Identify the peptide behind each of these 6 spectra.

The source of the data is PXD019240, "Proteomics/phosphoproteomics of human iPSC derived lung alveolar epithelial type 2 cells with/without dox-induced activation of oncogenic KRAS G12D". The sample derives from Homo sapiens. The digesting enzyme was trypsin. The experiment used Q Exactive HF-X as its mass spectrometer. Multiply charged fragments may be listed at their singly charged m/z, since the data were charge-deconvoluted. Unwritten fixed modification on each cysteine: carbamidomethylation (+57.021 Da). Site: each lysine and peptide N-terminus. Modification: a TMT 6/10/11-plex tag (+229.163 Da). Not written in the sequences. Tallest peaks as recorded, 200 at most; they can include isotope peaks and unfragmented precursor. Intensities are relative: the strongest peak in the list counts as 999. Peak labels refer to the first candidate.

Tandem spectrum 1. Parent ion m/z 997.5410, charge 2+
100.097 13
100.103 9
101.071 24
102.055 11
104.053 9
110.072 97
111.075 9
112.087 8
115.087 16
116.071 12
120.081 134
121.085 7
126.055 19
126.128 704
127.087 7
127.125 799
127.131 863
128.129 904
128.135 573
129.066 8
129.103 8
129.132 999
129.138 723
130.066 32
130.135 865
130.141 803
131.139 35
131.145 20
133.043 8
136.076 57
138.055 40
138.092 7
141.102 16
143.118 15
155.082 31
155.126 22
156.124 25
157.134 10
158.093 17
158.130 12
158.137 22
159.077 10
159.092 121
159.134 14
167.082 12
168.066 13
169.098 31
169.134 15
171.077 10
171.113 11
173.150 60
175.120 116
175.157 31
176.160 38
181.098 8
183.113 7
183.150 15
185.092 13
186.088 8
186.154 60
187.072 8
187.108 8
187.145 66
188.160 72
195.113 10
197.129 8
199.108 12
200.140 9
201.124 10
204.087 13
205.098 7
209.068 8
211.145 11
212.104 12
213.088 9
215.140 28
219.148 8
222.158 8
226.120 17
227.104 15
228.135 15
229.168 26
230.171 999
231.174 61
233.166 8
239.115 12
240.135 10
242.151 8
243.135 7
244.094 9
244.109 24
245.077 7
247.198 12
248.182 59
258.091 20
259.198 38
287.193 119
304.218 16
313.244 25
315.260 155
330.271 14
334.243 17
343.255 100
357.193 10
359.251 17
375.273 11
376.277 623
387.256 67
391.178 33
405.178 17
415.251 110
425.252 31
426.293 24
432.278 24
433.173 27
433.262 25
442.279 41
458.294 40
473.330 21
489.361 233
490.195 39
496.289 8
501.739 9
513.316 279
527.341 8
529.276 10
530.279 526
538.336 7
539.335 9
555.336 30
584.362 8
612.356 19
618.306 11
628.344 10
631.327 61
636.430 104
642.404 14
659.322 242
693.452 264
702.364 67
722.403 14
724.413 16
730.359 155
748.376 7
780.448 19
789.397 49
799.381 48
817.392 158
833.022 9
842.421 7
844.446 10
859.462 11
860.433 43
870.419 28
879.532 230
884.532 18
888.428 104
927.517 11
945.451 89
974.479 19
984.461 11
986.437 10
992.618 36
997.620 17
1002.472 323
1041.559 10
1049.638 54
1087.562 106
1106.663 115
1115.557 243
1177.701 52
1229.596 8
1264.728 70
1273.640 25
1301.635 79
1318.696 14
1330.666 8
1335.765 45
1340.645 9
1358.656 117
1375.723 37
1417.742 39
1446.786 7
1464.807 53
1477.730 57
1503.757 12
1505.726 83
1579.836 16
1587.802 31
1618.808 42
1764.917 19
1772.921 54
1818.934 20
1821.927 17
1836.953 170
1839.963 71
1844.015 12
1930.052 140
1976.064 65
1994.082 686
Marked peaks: y1 = 376.277; y2 = 489.361; y3 = 636.430; y4 = 693.452; y5 = 879.532; y6 = 992.618; y7 = 1049.638; y8 = 1106.663; y9 = 1177.701; y10 = 1264.728; y11 = 1335.765; y12 = 1464.807; y13 = 1579.836; b1 = 287.193; b2 = 415.251; b3 = 530.279; b4 = 659.322; b5 = 730.359; b6 = 817.392; b7 = 888.428; b8 = 945.451; b9 = 1002.472; b10 = 1115.557; b11 = 1301.635; b12 = 1358.656; b13 = 1505.726; b14 = 1618.808; y1-NH3 = 359.251; b6-H2O = 799.381; b7-H2O = 870.419; b9-H2O = 984.461; b12-H2O = 1340.645; a1 = 259.198; a2 = 387.256; a4 = 631.327; a5 = 702.364; a6 = 789.397; a7 = 860.433; a9 = 974.479; a10 = 1087.562; a11 = 1273.640; a12 = 1330.666; a13 = 1477.730; p = 1994.082; int. AG = 129.066; int. GI-CO = 143.118; int. AS = 159.077; int. GI = 171.113; int. AGG = 186.088; int. GF = 205.098; int. GGI = 228.135; int. QD = 244.094; int. WG = 244.109; int. DE = 245.077; int. GIW = 357.193; int. WGF = 391.178; imm. Q = 101.071; imm. E = 102.055; imm. F = 120.081; imm. W = 159.092; cleaved tag = 230.171; reporter ion = 126.128; reporter ion = 127.125; reporter ion = 127.131; reporter ion = 128.129; reporter ion = 128.135; reporter ion = 129.132; reporter ion = 129.138; reporter ion = 130.135; reporter ion = 130.141; reporter ion = 131.139; reporter ion = 131.145; imm. F iso1 = 121.085; cleaved tag iso1 = 231.174
Shortlist:
1) GQDEASAGGIWGFIK (confidence 99%)
Mass error: -0.0 ppm
Intensity explained: 81%
Source protein: Protein PRRC1 (PRRC1, Q96M27)
Taxon: Homo sapiens
Stretches of unproven order: none

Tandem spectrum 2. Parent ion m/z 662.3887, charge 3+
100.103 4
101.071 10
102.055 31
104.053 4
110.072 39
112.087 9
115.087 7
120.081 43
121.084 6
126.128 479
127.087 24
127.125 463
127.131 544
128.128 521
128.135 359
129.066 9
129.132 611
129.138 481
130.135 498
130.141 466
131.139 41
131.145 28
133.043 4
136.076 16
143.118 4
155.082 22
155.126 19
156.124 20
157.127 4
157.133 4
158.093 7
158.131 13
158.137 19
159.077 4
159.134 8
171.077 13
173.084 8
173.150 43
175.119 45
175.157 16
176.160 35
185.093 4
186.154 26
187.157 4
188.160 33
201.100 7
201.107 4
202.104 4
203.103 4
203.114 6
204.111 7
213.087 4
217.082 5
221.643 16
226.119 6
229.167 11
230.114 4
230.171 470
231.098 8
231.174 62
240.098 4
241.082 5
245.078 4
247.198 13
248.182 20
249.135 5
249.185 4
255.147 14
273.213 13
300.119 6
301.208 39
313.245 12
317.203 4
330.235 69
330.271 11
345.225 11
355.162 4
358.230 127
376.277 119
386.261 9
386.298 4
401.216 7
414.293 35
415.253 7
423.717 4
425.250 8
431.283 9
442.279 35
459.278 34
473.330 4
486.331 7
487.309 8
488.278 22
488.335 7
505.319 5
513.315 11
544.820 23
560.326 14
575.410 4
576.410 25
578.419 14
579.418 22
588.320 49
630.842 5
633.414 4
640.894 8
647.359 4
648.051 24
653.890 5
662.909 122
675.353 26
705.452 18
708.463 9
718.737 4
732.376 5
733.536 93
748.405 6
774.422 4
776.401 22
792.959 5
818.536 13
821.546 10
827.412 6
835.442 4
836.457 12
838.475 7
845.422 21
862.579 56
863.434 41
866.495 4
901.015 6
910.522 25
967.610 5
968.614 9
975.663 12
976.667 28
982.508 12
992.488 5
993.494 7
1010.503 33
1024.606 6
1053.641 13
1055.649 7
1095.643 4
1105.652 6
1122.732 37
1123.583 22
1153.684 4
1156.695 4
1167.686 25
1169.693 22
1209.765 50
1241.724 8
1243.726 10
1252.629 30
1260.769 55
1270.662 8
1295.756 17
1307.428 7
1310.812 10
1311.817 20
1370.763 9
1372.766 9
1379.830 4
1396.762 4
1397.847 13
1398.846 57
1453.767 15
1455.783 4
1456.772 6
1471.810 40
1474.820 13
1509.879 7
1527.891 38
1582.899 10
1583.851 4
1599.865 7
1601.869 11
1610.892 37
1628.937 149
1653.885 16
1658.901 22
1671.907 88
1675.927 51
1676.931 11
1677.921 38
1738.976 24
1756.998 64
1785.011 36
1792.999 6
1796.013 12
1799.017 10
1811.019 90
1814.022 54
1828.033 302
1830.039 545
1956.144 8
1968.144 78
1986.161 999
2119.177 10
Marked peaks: y1 = 376.277; y2 = 733.536; y3 = 862.579; y4 = 975.663; y4++ = 488.335; y5 = 1122.732; y6 = 1209.765; y7 = 1310.812; y8 = 1397.847; b1 = 358.230; b2 = 459.278; b3 = 588.320; b4 = 675.353; b5 = 776.401; b6 = 863.434; b7 = 1010.503; b8 = 1123.583; b9 = 1252.629; y8-H2O = 1379.830; b6-H2O = 845.422; b7-H2O = 992.488; a1 = 330.235; a2 = 431.283; a3 = 560.326; a4 = 647.359; a5 = 748.405; a6 = 835.442; a7 = 982.508; imm. Q = 101.071; imm. E = 102.055; imm. F = 120.081; cleaved tag = 230.171; reporter ion = 126.128; reporter ion = 127.125; reporter ion = 127.131; reporter ion = 128.128; reporter ion = 128.135; reporter ion = 129.132; reporter ion = 129.138; reporter ion = 130.135; reporter ion = 130.141; reporter ion = 131.139; reporter ion = 131.145; imm. F iso1 = 121.084; cleaved tag iso1 = 231.174
Shortlist:
1) QTESTSFLEKK (confidence 99%)
Mass error: -0.3 ppm
Intensity explained: 58%
Source protein: Proteasome subunit alpha type-6 (PSMA6, P60900)
Taxon: Homo sapiens
Stretches of unproven order: none

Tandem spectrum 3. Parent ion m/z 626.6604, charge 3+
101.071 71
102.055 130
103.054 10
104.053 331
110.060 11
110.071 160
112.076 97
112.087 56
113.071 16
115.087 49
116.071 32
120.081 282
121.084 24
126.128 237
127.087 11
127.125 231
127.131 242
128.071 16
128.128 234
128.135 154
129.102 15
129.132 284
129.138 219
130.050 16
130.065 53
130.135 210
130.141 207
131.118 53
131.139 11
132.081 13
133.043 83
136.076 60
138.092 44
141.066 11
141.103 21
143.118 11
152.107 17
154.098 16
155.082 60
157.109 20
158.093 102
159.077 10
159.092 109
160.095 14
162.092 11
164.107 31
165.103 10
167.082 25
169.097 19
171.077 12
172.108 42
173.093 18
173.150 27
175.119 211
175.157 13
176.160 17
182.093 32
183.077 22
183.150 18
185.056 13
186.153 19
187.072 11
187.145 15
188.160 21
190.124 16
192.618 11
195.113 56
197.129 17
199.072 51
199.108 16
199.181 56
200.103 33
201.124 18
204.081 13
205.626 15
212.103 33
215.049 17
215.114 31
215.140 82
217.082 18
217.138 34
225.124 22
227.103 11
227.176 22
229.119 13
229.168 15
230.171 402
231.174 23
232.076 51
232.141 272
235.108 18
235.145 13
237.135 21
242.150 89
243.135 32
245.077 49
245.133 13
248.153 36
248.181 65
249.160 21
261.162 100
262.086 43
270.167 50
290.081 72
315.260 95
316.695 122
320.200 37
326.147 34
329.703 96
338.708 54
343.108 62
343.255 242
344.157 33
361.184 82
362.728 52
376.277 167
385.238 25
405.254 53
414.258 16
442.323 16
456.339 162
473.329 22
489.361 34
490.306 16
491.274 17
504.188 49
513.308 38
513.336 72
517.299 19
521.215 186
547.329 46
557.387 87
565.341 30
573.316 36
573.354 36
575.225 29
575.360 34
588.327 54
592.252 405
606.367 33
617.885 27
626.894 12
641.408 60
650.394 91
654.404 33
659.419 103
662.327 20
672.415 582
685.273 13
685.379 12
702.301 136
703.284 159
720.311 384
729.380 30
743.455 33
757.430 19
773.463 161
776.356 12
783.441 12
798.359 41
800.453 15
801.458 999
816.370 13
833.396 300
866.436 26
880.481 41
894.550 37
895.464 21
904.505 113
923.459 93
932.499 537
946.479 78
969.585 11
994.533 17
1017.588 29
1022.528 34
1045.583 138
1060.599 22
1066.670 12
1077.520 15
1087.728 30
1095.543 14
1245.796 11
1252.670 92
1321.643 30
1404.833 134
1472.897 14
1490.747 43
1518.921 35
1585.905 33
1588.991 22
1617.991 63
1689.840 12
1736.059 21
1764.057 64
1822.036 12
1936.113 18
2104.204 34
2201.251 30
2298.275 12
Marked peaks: y1 = 175.119; y2 = 232.141; y3 = 361.184; y4 = 521.215; y5 = 592.252; y6 = 720.311; y7 = 833.396; y8 = 946.479; y9 = 1077.520; b1 = 343.255; b2 = 456.339; b3 = 557.387; b4 = 672.415; b5 = 801.458; b6 = 932.499; b7 = 1045.583; y1-H2O = 157.109; y1-NH3 = 158.093; y2-NH3 = 215.114; y3-NH3 = 344.157; y4-NH3 = 504.188; y5-NH3 = 575.225; y6-H2O = 702.301; y6-NH3 = 703.284; y7-NH3 = 816.370; b4-H2O = 654.404; b5-H2O = 783.441; a1 = 315.260; a5 = 773.463; a6 = 904.505; a7 = 1017.588; int. EG-CO = 159.077; int. QA-CO = 172.108; int. EG = 187.072; int. LT-CO = 187.145; int. LT-H2O = 197.129; int. TD-H2O = 199.072; int. LL-CO = 199.181; int. QA = 200.103; int. AC-CO = 204.081; int. LT = 215.140; int. TD = 217.082; int. ML-CO = 217.138; int. LL = 227.176; int. AC = 232.076; int. LQ = 242.150; int. DE = 245.077; int. ML = 245.133; int. CE-CO = 262.086; int. CE = 290.081; imm. Q = 101.071; imm. E = 102.055; imm. M = 104.053; imm. R-NH3 = 112.087; imm. C(cam) = 133.043; cleaved tag = 230.171; reporter ion = 126.128; reporter ion = 127.125; reporter ion = 127.131; reporter ion = 128.128; reporter ion = 128.135; reporter ion = 129.132; reporter ion = 129.138; reporter ion = 130.135; reporter ion = 130.141; reporter ion = 131.139; cleaved tag iso1 = 231.174
Shortlist:
1) ILTDEMLLQACEGR (confidence 99%)
Mass error: +0.2 ppm
Intensity explained: 66%
Source protein: G patch domain-containing protein 4 (GPATCH4, Q5T3I0)
Taxon: Homo sapiens
Stretches of unproven order: none

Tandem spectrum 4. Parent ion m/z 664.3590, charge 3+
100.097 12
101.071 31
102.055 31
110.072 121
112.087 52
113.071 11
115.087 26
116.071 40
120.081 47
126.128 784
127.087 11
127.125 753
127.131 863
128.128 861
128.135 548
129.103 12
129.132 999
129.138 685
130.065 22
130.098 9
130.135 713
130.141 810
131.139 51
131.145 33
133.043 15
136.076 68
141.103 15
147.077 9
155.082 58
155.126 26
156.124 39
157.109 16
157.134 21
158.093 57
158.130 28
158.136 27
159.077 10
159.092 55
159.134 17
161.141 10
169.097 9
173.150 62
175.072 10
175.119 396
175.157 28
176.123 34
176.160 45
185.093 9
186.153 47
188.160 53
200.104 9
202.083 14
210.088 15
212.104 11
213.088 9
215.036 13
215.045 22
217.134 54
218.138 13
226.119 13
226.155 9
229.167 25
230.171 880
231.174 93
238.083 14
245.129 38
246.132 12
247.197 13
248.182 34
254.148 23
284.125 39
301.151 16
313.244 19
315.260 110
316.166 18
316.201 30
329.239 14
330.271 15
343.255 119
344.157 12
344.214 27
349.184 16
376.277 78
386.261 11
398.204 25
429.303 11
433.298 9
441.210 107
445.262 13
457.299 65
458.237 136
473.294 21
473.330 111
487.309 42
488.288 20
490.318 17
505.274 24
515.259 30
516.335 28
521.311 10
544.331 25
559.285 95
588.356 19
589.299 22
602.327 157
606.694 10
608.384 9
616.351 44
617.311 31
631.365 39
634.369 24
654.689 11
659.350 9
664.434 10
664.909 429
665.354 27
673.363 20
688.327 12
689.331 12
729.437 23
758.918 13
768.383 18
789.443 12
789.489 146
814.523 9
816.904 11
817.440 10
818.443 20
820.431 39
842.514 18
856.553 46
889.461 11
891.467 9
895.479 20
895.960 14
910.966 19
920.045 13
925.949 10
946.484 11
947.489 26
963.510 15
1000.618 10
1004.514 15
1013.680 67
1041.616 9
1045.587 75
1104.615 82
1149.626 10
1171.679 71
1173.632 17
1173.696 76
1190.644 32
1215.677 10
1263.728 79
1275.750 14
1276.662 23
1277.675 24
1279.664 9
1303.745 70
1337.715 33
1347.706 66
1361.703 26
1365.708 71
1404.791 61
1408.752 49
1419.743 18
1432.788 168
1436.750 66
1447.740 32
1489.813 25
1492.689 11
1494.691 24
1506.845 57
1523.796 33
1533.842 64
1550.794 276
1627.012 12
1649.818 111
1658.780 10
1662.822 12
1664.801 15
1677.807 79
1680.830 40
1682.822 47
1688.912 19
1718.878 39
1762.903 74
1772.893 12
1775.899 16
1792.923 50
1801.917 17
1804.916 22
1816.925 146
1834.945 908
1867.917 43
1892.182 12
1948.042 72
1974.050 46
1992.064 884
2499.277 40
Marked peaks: y1 = 175.119; y4 = 458.237; y5 = 559.285; y6 = 688.327; y7 = 1045.587; y10 = 1447.740; b1 = 343.255; b2 = 457.299; b3 = 544.331; b4 = 631.365; b5 = 817.440; b6 = 946.484; b7 = 1303.745; b8 = 1432.788; b9 = 1533.842; y1-H2O = 157.109; y1-NH3 = 158.093; y3-NH3 = 344.157; y4-NH3 = 441.210; a1 = 315.260; a2 = 429.303; a3 = 516.335; a5 = 789.443; a7 = 1275.750; a8 = 1404.791; int. PGE = 284.125; int. KET = 588.356; int. EKE = 616.351; imm. E = 102.055; imm. R-NH3 = 112.087; imm. W = 159.092; cleaved tag = 230.171; reporter ion = 126.128; reporter ion = 127.125; reporter ion = 127.131; reporter ion = 128.128; reporter ion = 128.135; reporter ion = 129.132; reporter ion = 129.138; reporter ion = 130.135; reporter ion = 130.141; reporter ion = 131.139; reporter ion = 131.145; y1 iso1 = 176.123; cleaved tag iso1 = 231.174
Shortlist:
1) INSSWEKETPGER (confidence 99%)
Mass error: +1.3 ppm
Intensity explained: 59%
Source protein: CASP8-associated protein 2 (CASP8AP2, Q9UKL3)
Taxon: Homo sapiens
Stretches of unproven order: P10-E12

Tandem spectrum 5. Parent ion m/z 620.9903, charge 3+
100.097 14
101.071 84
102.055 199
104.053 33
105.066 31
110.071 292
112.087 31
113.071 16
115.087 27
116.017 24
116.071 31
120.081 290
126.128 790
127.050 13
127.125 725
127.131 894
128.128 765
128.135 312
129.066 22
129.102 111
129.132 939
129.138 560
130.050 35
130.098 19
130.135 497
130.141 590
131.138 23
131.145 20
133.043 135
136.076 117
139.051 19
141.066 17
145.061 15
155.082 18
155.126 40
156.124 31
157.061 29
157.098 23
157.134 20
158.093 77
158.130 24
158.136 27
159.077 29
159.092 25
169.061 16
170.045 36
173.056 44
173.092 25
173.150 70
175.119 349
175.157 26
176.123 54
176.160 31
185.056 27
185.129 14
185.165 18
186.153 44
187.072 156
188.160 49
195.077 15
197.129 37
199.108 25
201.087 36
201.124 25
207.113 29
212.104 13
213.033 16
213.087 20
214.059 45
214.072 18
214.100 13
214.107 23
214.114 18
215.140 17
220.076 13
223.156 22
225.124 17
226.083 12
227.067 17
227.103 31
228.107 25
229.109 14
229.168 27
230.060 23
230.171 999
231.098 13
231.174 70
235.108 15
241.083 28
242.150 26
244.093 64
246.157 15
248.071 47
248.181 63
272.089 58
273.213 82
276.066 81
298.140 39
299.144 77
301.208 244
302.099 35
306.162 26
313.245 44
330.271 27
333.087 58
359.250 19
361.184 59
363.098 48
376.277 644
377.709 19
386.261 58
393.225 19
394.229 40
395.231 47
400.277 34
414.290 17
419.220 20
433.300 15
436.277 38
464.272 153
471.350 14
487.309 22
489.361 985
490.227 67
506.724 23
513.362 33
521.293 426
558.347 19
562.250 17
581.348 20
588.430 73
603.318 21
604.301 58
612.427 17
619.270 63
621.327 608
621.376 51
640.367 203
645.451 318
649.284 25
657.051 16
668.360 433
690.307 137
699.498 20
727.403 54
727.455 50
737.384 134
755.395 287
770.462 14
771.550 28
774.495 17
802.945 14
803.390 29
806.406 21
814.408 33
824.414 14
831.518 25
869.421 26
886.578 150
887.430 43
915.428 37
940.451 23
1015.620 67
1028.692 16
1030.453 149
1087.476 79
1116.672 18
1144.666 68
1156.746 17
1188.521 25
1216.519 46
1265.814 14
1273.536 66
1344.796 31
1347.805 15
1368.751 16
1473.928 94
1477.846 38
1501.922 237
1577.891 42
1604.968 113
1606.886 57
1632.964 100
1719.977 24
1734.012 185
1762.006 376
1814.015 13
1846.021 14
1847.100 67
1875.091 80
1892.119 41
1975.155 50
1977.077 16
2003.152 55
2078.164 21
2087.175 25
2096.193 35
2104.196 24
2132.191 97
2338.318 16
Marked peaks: y1 = 376.277; y2 = 489.361; y3 = 588.430; y4 = 645.451; y5 = 774.495; y6 = 831.518; b1 = 301.208; b2 = 464.272; b3 = 521.293; b4 = 668.360; b5 = 755.395; b6 = 915.428; b7 = 1030.453; b8 = 1087.476; b9 = 1216.519; b10 = 1273.536; y1-NH3 = 359.250; y2-H2O = 471.350; b5-H2O = 737.384; a1 = 273.213; a2 = 436.277; a4 = 640.367; a5 = 727.403; a6 = 887.430; a9 = 1188.521; int. GV-CO = 129.102; int. DG-CO = 145.061; int. GV = 157.098; int. GE-CO = 159.077; int. GE-H2O = 169.061; int. DG = 173.056; int. GE = 187.072; int. FS-CO = 207.113; int. SC-CO = 220.076; int. GEG-H2O = 226.083; int. SC-H2O = 230.060; int. FS = 235.108; int. GEG = 244.093; int. SC = 248.071; int. CD = 276.066; int. DGE = 302.099; int. CDG = 333.087; int. SCD = 363.098; imm. E = 102.055; imm. F = 120.081; imm. C(cam) = 133.043; imm. Y = 136.076; cleaved tag = 230.171; reporter ion = 126.128; reporter ion = 127.125; reporter ion = 127.131; reporter ion = 128.128; reporter ion = 128.135; reporter ion = 129.132; reporter ion = 129.138; reporter ion = 130.135; reporter ion = 130.141; reporter ion = 131.138; reporter ion = 131.145; cleaved tag iso1 = 231.174
Shortlist:
1) AYGFSCDGEGVLK (confidence 99%)
Mass error: -0.1 ppm
Intensity explained: 67%
Source protein: Protein C10 (C12orf57, Q99622)
Taxon: Homo sapiens
Stretches of unproven order: none

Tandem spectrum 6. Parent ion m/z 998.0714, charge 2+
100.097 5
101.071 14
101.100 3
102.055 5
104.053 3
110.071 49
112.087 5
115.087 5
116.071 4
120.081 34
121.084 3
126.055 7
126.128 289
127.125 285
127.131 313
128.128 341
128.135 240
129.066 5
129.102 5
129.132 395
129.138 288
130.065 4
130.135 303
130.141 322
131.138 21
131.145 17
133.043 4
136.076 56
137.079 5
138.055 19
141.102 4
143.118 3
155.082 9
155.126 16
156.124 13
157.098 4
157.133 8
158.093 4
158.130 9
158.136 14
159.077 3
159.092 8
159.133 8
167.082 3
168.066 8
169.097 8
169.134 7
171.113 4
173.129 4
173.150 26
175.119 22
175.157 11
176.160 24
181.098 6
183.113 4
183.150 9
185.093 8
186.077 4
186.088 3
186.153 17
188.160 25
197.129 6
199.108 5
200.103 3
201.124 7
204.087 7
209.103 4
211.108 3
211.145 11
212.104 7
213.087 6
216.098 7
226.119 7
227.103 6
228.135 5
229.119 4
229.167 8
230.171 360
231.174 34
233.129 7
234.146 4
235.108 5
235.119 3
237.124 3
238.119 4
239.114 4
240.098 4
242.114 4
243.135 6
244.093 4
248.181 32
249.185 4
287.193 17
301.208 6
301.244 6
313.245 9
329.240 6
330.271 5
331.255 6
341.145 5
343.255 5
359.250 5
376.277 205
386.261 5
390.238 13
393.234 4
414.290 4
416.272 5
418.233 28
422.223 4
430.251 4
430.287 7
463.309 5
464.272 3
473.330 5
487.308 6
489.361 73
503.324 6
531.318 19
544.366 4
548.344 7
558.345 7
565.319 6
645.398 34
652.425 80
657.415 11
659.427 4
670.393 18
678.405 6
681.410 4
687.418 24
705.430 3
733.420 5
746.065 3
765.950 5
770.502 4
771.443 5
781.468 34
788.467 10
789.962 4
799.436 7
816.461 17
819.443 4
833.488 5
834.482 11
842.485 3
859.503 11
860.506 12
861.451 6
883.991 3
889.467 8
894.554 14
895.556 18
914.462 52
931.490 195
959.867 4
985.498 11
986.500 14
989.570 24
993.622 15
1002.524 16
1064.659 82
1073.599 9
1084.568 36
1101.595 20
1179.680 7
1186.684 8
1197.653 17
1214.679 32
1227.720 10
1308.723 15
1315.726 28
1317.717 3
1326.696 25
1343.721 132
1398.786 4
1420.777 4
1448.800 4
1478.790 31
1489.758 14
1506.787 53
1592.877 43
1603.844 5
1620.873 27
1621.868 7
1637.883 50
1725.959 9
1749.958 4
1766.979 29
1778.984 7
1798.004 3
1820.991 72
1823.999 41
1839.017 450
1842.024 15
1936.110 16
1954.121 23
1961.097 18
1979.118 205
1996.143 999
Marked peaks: y1 = 376.277; y2 = 489.361; y3 = 652.425; y4 = 781.468; y5 = 894.554; y6 = 993.622; y7 = 1064.659; y8 = 1179.680; y9 = 1308.723; b1 = 287.193; b2 = 418.233; b3 = 531.318; b4 = 687.418; b5 = 816.461; b6 = 931.490; b7 = 1002.524; b8 = 1101.595; b9 = 1214.679; b10 = 1343.721; b11 = 1506.787; y1-NH3 = 359.250; b4-NH3 = 670.393; b5-NH3 = 799.436; b6-NH3 = 914.462; b7-NH3 = 985.498; b8-NH3 = 1084.568; b9-NH3 = 1197.653; b10-NH3 = 1326.696; b11-NH3 = 1489.758; a2 = 390.238; a3 = 503.324; a4 = 659.427; a5 = 788.467; a8 = 1073.599; a9 = 1186.684; a10 = 1315.726; a11 = 1478.790; imm. E = 102.055; imm. M = 104.053; imm. R-NH3 = 112.087; imm. Y = 136.076; cleaved tag = 230.171; reporter ion = 126.128; reporter ion = 127.125; reporter ion = 127.131; reporter ion = 128.128; reporter ion = 128.135; reporter ion = 129.132; reporter ion = 129.138; reporter ion = 130.135; reporter ion = 130.141; reporter ion = 131.138; reporter ion = 131.145; imm. Y iso1 = 137.079; cleaved tag iso1 = 231.174; b7-NH3 iso1 = 986.500
Shortlist:
1) GMLREDAVLEYLK (confidence 99%)
Mass error: +0.3 ppm
Intensity explained: 61%
Source protein: Moesin (MSN, P26038)
Taxon: Homo sapiens
Stretches of unproven order: none